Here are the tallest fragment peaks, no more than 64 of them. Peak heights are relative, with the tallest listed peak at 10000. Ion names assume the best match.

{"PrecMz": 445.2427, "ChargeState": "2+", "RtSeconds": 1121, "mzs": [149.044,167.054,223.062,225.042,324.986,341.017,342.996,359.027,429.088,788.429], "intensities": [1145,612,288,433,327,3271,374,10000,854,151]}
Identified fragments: 788.43 -> y6
Interpretation: THEYLVK
How sure: 60%

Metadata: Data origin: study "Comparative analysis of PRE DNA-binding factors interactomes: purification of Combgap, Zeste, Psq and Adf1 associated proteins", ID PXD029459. The sample comes from Drosophila melanogaster. Recorded for this sample: strain: S2 cells; material: nuclear extract; extract: immunoprecipitation eluate. The proteins were cleaved with trypsin. The spectra were recorded on Orbitrap Fusion Lumos.